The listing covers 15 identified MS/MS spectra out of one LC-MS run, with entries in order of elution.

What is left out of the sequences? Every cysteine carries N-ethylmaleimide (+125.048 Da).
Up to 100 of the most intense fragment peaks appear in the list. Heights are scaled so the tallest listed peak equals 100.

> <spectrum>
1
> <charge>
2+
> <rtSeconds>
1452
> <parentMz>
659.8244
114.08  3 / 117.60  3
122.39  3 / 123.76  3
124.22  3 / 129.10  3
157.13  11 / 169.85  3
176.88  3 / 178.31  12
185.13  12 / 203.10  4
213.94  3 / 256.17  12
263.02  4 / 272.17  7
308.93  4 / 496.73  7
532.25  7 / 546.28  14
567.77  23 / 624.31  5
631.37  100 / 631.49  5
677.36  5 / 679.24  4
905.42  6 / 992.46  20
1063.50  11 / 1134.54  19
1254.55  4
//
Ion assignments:
677.36 y6+
905.42 y7+ +C
992.46 y8+ +S
496.73 y8++
1063.50 y9+ +A
532.25 y9++
1134.54 y10+ +A
567.77 y10++
624.31 y11++ +L
185.13 b2+ +AL
256.17 b3+ +A
129.10 y1-H2O+
157.13 a2+
Best candidate: ALAASCSTEGRK [0.99]
Modifications: only the fixed ones
Formula: C53H91N17O20S
Order not fixed by the main ion series: S7-K12

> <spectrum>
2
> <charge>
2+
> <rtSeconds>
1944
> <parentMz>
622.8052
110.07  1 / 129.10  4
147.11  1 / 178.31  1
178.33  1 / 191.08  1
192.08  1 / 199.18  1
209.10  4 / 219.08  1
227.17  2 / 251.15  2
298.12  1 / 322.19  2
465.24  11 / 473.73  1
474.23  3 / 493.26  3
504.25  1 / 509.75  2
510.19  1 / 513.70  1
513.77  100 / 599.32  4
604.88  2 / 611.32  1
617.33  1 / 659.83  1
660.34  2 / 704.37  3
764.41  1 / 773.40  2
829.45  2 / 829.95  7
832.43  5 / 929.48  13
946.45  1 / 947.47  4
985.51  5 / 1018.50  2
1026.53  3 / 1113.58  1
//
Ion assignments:
504.25 y4+
704.37 y6+ +SL
832.43 y8+ +GA
929.48 y9+ +P
465.24 y9++
1026.53 y10+ +P
513.77 y10++
219.08 b2+ +MS
599.32 y5-H2O+
298.12 b3-H2O+
191.08 a2+
Best candidate: MSPPGASLSNQR [0.99]
Modifications: none
Formula: C50H85N17O18S
Order not fixed by the main ion series: M1-S2, G5-A6, S7-L8, S9-R12

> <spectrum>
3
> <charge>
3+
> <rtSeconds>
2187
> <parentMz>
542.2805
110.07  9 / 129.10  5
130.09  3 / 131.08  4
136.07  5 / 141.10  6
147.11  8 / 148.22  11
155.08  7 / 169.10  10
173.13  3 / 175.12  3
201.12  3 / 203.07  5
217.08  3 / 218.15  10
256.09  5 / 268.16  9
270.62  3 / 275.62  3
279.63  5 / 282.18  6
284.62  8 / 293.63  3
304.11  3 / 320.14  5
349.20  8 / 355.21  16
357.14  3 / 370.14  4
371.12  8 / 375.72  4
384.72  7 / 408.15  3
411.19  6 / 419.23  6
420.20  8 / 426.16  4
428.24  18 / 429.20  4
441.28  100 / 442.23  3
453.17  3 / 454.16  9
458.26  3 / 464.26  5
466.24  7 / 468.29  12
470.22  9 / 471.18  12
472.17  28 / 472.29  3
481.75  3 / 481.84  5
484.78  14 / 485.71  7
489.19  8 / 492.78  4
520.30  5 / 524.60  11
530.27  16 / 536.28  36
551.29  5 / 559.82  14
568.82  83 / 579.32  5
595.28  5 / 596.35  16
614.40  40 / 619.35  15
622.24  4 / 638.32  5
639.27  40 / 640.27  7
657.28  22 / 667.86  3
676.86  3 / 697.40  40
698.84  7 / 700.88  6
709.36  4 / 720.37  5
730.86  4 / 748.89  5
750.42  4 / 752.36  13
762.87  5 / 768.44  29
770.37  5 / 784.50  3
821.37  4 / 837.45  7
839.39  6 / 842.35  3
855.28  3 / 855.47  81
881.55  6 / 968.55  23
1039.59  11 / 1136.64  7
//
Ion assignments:
147.11 y1+ +K
218.15 y2+ +A
355.21 y3+ +H
468.29 y4+ +L
596.35 y5+ +Q
697.40 y6+ +T
349.20 y6++
768.44 y7+ +A
384.72 y7++
855.47 y8+ +S
428.24 y8++
968.55 y9+ +L
484.78 y9++
1039.59 y10+ +A
520.30 y10++
1136.64 y11+ +P
568.82 y11++
619.35 y12++ +T
676.86 y13++ +D
720.37 y14++ +S
748.89 y15++ +G
489.19 b5+
657.28 b7+ +PA
770.37 b8+ +L
129.10 y1-H2O+
130.09 y1-NH3+
201.12 y2-NH3+
579.32 y5-NH3+
750.42 y7-H2O+
375.72 y7-H2O++
837.45 y8-H2O+
419.23 y8-H2O++
559.82 y11-H2O++
667.86 y13-H2O++
256.09 b3-NH3+
370.14 b4-H2O+
371.12 b4-NH3+
471.18 b5-H2O+
472.17 b5-NH3+
639.27 b7-H2O+
752.36 b8-H2O+
839.39 b9-H2O+
730.86 b15-H2O++
536.28 precursor-H2O+++
141.10 int. PA-CO
169.10 int. PA
203.07 int. SD
217.08 int. DT
282.18 int. PAL
304.11 int. SDT
110.07 immonium H
Best candidate: QGSDTPALSATQLHAK [0.99]
Modifications: none
Formula: C68H113N21O25
Protein match: Proteophosphoglycan ppg4 (FGENESH: predicted gene_7.513, A0A0K3CHZ7)
Order not fixed by the main ion series: none

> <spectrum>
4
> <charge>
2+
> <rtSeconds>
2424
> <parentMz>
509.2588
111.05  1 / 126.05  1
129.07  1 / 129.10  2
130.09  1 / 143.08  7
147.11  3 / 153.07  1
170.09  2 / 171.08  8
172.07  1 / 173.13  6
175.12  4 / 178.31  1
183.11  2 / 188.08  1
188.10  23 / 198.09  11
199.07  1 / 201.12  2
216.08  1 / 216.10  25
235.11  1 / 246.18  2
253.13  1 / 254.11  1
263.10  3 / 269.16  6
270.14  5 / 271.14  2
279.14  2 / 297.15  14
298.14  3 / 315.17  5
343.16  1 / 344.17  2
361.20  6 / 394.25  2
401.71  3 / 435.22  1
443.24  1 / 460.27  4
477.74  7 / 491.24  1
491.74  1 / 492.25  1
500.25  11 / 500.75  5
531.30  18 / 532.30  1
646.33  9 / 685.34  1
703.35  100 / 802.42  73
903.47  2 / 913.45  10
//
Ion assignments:
175.12 y1+ +R
361.20 y2+ +W
460.27 y3+ +V
531.30 y4+ +A
646.33 y5+ +D
703.35 y6+ +G
802.42 y7+ +V
401.71 y7++
903.47 y8+ +T
216.10 b2+ +NT
315.17 b3+ +V
344.17 y2-NH3+
443.24 y3-NH3+
685.34 y6-H2O+
198.09 b2-H2O+
199.07 b2-NH3+
297.15 b3-H2O+
298.14 b3-NH3+
188.10 a2+
500.25 precursor-H2O++
500.75 precursor-NH3++
173.13 int. TV-CO
183.11 int. TV-H2O
201.12 int. TV
343.16 int. VGDA
Best candidate: NTVGDAVWR [0.99]
Modifications: none
Formula: C44H68N14O14
Protein match: FGENESH: predicted gene_9.403 protein (FGENESH: predicted gene_9.403, A0A0K3CPT3)
Order not fixed by the main ion series: none

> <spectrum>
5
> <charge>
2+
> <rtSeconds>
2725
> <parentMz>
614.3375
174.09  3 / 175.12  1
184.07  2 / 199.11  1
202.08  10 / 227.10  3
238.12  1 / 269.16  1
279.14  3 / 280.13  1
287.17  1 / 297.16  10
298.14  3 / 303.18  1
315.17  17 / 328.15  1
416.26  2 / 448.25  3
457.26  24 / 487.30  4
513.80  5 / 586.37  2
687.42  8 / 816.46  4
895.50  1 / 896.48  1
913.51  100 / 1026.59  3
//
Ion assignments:
175.12 y1+ +R
303.18 y2+ +Q
416.26 y3+ +I
487.30 y4+ +A
586.37 y5+ +V
687.42 y6+ +T
816.46 y7+ +E
913.51 y8+ +P
457.26 y8++
1026.59 y9+ +L
513.80 y9++
202.08 b2+ +NS
315.17 b3+ +L
895.50 y8-H2O+
896.48 y8-NH3+
448.25 y8-H2O++
184.07 b2-H2O+
297.16 b3-H2O+
298.14 b3-NH3+
174.09 a2+
287.17 a3+
199.11 int. PE-CO
227.10 int. PE
328.15 int. PET
Best candidate: NSLPETVAIQR [0.99]
Modifications: none
Formula: C52H90N16O18
Protein match: Eukaryotic translation initiation factor 6 (FGENESH: predicted gene_11.336, A0A061B3S8)
Order not fixed by the main ion series: N1-S2

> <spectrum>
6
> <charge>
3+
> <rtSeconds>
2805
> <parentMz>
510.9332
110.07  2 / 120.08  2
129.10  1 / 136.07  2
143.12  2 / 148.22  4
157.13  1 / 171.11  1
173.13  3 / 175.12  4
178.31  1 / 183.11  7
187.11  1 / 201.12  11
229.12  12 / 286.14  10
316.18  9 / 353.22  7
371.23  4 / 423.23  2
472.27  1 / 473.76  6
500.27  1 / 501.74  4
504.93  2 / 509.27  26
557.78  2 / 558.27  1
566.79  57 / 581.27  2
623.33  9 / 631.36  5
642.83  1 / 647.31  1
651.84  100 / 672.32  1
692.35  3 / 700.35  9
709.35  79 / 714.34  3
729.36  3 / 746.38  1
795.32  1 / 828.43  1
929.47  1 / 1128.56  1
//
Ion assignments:
175.12 y1+ +R
631.36 y6+
316.18 y6++
746.38 y7+ +D
423.23 y8++ +V
473.76 y9++ +T
509.27 y10++ +A
566.79 y11++ +D
623.33 y12++ +L
651.84 y13++ +G
709.35 y14++ +D
229.12 b2+ +LD
286.14 b3+ +G
472.27 y4-NH3+
729.36 y7-NH3+
828.43 y8-NH3+
929.47 y9-NH3+
500.27 y10-H2O++
557.78 y11-H2O++
558.27 y11-NH3++
642.83 y13-H2O++
700.35 y14-H2O++
201.12 a2+
504.93 precursor-H2O+++
143.12 int. GL-CO
171.11 int. GL
Best candidate: LDGLDATVDAAASRR [0.99]
Modifications: none
Formula: C62H107N21O24
Order not fixed by the main ion series: A10-R14

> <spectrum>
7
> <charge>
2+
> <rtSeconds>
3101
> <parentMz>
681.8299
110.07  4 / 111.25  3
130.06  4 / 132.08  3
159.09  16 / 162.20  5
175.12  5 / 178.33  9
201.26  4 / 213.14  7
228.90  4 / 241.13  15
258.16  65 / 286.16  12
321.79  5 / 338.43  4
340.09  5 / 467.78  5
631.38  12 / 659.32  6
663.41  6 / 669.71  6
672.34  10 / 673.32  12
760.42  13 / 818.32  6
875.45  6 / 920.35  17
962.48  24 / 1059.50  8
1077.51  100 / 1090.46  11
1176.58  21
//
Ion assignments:
631.38 y6+
760.42 y7+ +E
875.45 y8+ +D
962.48 y9+ +S
1077.51 y10+ +D
1176.58 y11+ +V
286.16 b2+ +WV
1059.50 y10-H2O+
258.16 a2+
673.32 precursor-NH3++
159.09 immonium W
Best candidate: WVDSDEGSNILK [0.99]
Modifications: none
Formula: C59H91N15O22
Order not fixed by the main ion series: G7-K12

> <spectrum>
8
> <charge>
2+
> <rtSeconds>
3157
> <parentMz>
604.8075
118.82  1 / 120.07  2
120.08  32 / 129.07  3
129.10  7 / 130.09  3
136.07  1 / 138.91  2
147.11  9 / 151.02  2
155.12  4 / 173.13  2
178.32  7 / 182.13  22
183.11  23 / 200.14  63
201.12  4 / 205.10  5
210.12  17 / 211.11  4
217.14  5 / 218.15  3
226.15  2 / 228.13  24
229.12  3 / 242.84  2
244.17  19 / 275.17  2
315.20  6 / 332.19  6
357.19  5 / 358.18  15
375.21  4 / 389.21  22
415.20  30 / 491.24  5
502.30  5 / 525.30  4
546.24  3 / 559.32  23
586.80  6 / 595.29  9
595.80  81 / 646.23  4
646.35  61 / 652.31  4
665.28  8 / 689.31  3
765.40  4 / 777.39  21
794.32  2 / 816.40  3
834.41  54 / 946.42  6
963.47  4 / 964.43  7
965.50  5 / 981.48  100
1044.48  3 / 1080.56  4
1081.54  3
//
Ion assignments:
147.11 y1+ +K
218.15 y2+ +A
275.17 y3+ +G
332.19 y4+ +G
389.21 y5+ +G
502.30 y6+ +L
559.32 y7+ +G
646.35 y8+ +S
777.39 y9+ +M
834.41 y10+ +G
981.48 y11+ +F
491.24 y11++
1080.56 y12+ +V
228.13 b2+ +QV
375.21 b3+ +F
129.10 y1-H2O+
130.09 y1-NH3+
201.12 y2-NH3+
816.40 y10-H2O+
963.47 y11-H2O+
210.12 b2-H2O+
211.11 b2-NH3+
357.19 b3-H2O+
358.18 b3-NH3+
415.20 b4-NH3+
546.24 b5-NH3+
689.31 b7-H2O+
200.14 a2+
595.80 precursor-H2O++
129.07 int. GA
205.10 int. FG
120.08 immonium F
Best candidate: QVFGMSGLGGGAK [0.99]
Modifications: none
Formula: C52H85N15O16S
Protein match: BY PROTMAP: gi|472583017|gb|EMS20679.1| chaperone protein [Rhodosporidium toruloides NP11] gi|647396648|emb|CDR39087.1| RHTO0S04e01002g1_1 [Rhodosporidium toruloides] (FGENESH: predicted gene_9.319, A0A0K3CK93)
Order not fixed by the main ion series: none

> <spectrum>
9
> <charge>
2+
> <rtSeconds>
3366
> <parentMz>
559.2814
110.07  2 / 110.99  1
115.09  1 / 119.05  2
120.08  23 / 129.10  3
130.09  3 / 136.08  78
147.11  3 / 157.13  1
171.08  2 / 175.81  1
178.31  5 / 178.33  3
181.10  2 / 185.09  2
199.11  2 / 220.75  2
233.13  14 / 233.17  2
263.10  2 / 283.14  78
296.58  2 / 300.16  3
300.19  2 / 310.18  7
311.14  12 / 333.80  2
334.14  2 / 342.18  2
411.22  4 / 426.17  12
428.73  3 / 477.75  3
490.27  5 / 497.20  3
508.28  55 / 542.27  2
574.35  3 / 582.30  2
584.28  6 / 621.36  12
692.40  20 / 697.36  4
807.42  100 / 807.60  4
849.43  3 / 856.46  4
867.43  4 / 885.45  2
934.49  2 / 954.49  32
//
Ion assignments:
147.11 y1+ +K
310.18 y2+ +Y
411.22 y3+ +T
508.28 y4+ +P
621.36 y5+ +L
692.40 y6+ +A
807.42 y7+ +D
954.49 y8+ +F
477.75 y8++
311.14 b2+ +YF
426.17 b3+ +D
497.20 b4+ +A
129.10 y1-H2O+
130.09 y1-NH3+
490.27 y4-H2O+
283.14 a2+
181.10 int. PT-H2O
199.11 int. PT
263.10 int. FD
300.16 int. DAL
334.14 int. FDA
120.08 immonium F
136.08 immonium Y
Best candidate: YFDALPTYK [0.99]
Modifications: none
Formula: C55H76N10O15
Order not fixed by the main ion series: none

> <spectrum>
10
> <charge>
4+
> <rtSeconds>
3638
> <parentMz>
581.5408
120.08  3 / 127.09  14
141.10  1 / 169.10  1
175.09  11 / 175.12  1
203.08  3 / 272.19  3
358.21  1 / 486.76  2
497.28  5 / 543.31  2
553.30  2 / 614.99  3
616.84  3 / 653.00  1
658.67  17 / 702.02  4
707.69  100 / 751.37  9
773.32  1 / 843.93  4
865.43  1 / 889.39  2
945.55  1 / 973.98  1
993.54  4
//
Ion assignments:
175.12 y1+ +R
272.19 y4++ +IVR
358.21 y6++ +GD
486.76 y8++ +QE
543.31 y9++ +L
616.84 y10++ +F
843.93 y15++
614.99 y16+++ +R
658.67 y17+++ +M
707.69 y18+++ +F
751.37 y19+++ +M
203.08 b2+ +AM
175.09 a2+
120.08 immonium F
Best candidate: AMFMRPGGNEFLQEGDIVRR [0.99]
Modifications: none
Formula: C100H159N31O29S2
Order not fixed by the main ion series: P6-E10, Q13-E14, G15-D16, I17-R19

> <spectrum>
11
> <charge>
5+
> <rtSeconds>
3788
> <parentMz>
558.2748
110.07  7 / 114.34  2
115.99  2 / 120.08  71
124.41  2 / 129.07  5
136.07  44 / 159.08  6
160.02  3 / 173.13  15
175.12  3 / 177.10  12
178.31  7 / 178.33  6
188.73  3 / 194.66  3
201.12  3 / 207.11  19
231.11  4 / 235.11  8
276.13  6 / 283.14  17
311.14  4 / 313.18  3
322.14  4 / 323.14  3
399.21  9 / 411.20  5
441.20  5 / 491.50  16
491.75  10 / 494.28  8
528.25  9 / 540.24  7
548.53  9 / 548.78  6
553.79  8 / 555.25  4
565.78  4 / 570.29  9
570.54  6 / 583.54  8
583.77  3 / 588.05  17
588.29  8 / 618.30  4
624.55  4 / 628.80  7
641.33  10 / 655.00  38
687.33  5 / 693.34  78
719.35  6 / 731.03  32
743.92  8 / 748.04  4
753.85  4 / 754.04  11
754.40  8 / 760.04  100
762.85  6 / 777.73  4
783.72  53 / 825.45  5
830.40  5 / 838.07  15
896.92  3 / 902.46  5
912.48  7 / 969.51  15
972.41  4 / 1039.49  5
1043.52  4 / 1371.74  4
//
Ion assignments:
175.12 y1+ +R
399.21 y3+ +HS
528.25 y4+ +E
641.33 y5+ +L
825.45 y7+ +AL
912.48 y8+ +S
969.51 y9+ +G
553.79 y10++ +H
618.30 y11++ +E
830.40 y15++
655.00 y17+++ +FR
1039.49 y18++ +D
693.34 y18+++
731.03 y19+++ +I
760.04 y20+++ +S
783.72 y21+++ +A
838.07 y22+++ +Y
129.07 b2+ +AG
276.13 b3+ +F
754.04 b21+++
159.08 int. AS
173.13 int. SI-CO
201.12 int. SI
207.11 int. YA-CO
235.11 int. YA
283.14 int. FY-CO
311.14 int. FY
322.14 int. YAS
110.07 immonium H
120.08 immonium F
136.07 immonium Y
Best candidate: AGFYASIDFRPPTEEHGSALLEHSR [0.99]
Modifications: none
Formula: C124H183N35O39
Order not fixed by the main ion series: A1-G2, F9-R10, P11-E14, A19-L20, H23-S24

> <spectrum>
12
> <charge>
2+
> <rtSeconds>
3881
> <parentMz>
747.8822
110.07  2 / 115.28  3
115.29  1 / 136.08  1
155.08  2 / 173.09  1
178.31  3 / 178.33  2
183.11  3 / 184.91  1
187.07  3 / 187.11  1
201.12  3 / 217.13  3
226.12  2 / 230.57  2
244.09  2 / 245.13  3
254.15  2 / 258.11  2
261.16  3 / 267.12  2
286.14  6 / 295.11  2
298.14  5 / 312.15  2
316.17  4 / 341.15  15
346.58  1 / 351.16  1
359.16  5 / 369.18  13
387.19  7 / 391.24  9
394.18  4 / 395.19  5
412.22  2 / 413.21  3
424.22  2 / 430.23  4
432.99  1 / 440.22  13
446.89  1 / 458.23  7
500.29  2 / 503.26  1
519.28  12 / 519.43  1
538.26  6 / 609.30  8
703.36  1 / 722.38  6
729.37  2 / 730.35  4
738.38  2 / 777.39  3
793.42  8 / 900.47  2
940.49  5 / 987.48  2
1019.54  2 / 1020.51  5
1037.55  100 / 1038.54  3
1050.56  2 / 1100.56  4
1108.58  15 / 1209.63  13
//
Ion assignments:
261.16 y2+ +NK
424.22 y3+ +Y
538.26 y4+ +N
609.30 y5+ +A
722.38 y6+ +L
793.42 y7+ +A
940.49 y8+ +F
1037.55 y9+ +P
519.28 y9++
1108.58 y10+ +A
1209.63 y11+ +T
187.07 b2+ +AD
286.14 b3+ +V
387.19 b4+ +T
458.23 b5+ +A
1020.51 y9-NH3+
703.36 y13-H2O++
369.18 b4-H2O+
440.22 b5-H2O+
430.23 a5+
155.08 int. TA-H2O
173.09 int. TA
183.11 int. VT-H2O
201.12 int. VT
217.13 int. PF-CO
245.13 int. PF
316.17 int. APF
500.29 int. PFALA
136.08 immonium Y
Best candidate: ADVTAPFALANYNK [0.99]
Modifications: none
Formula: C68H103N17O21
Protein match: Chromatin-remodeling ATPase INO80 (FGENESH: predicted gene_5.318, A0A0K3CEC2)
Order not fixed by the main ion series: A1-D2, N13-K14

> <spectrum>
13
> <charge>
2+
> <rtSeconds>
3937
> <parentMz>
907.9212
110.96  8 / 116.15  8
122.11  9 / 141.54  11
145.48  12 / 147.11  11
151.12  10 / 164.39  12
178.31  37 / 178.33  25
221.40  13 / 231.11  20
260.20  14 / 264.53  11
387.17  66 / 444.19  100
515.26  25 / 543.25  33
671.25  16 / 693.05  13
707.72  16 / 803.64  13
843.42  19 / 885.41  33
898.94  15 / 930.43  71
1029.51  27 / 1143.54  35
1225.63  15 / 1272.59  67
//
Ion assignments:
147.11 y1+ +K
260.20 y2+ +L
930.43 y8+
1029.51 y9+ +V
515.26 y9++
1143.54 y10+ +N
1272.59 y11+ +E
387.17 b3+ +(pyro)-QFQ
444.19 b4+ +G
543.25 b5+ +V
885.41 b8+ +ENV
231.11 a2+
Best candidate: (pyro)-QFQGVENVSMEAHDLK [0.99]
Modifications: cyclisation to pyroglutamate on the N-terminus
Formula: C78H119N21O27S
Order not fixed by the main ion series: Q1-Q3, S9-D14

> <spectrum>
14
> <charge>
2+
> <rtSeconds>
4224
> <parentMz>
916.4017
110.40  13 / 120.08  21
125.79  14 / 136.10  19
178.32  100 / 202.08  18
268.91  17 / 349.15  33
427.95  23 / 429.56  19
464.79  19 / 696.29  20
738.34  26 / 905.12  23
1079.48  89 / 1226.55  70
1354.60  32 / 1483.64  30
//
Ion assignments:
738.34 y6+
1079.48 y8+ +CI
1226.55 y9+ +F
1354.60 y10+ +Q
1483.64 y11+ +E
202.08 b2+ +NS
349.15 b3+ +F
120.08 immonium F
Best candidate: NSFEQFCINYANEK [0.90]
Modifications: only the fixed ones
Formula: C81H114N20O27S
Order not fixed by the main ion series: N1-S2, C7-I8, N9-K14

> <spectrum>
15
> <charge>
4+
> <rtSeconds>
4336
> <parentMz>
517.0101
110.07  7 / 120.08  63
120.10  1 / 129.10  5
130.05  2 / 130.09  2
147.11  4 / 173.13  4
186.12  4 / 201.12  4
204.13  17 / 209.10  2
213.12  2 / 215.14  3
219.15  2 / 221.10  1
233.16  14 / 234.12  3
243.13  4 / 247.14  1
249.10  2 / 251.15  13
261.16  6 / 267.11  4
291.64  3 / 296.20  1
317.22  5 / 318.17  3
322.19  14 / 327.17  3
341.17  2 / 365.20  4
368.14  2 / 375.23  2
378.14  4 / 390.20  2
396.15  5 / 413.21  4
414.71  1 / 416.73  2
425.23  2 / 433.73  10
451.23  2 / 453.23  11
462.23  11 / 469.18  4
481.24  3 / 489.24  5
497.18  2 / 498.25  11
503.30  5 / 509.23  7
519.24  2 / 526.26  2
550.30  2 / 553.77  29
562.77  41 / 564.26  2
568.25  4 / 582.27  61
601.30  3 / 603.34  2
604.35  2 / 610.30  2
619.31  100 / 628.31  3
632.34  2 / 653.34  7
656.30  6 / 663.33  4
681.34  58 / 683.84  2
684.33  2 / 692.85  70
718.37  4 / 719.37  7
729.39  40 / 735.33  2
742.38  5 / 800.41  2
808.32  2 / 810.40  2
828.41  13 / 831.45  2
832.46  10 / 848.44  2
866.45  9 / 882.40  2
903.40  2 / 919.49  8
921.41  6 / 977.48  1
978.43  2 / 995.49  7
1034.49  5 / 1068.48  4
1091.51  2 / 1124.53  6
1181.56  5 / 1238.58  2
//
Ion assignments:
147.11 y1+ +K
204.13 y2+ +G
317.22 y3+ +I
503.30 y4+ +W
632.34 y5+ +E
729.39 y6+ +P
365.20 y6++
866.45 y7+ +H
433.73 y7++
995.49 y8+ +E
498.25 y8++
1124.53 y9+ +E
562.77 y9++
619.31 y10++ +L
413.21 y10+++
692.85 y11++ +F
462.23 y11+++
742.38 y12++ +V
251.15 b2+ +LH
322.19 b3+ +A
453.23 b4+ +M
582.27 b5+ +E
291.64 b5++
681.34 b6+ +V
341.17 b6++
828.41 b7+ +F
414.71 b7++
129.10 y1-H2O+
130.09 y1-NH3+
186.12 y2-H2O+
848.44 y7-H2O+
977.48 y8-H2O+
489.24 y8-H2O++
553.77 y9-H2O++
610.30 y10-H2O++
683.84 y11-H2O++
684.33 y11-NH3++
564.26 b5-H2O+
663.33 b6-H2O+
810.40 b7-H2O+
1181.56 b10-H2O+
425.23 a4+
653.34 a6+
800.41 a7+
209.10 int. HA
215.14 int. LE-CO
219.15 int. VF-CO
233.16 int. FL-CO
243.13 int. LE
247.14 int. VF
249.10 int. EH-H2O
261.16 int. FL
267.11 int. EH
378.14 int. EEH-H2O
390.20 int. FLE
396.15 int. EEH
469.18 int. HAME
509.23 int. LEEH
519.24 int. FLEE
526.26 int. PEWI
110.07 immonium H
120.08 immonium F
Best candidate: LHAMEVFLEEHPEWIGK [0.99]
Modifications: none
Formula: C96H141N23O26S
Order not fixed by the main ion series: L1-H2

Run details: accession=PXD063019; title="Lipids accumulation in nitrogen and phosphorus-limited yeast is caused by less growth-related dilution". Species in the dataset: Yarrowia lipolytica and Rhodotorula toruloides. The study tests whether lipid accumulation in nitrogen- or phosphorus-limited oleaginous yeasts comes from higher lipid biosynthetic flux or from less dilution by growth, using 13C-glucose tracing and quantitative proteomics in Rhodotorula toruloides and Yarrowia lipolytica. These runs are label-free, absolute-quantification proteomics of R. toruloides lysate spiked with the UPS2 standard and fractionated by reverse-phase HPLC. Conditions of this sample: strain: IFO0880; material: cells; method: label-free data-dependent acquisition, Orbitrap Fusion Lumos. The protease here was trypsin. Fragmentation: HCD.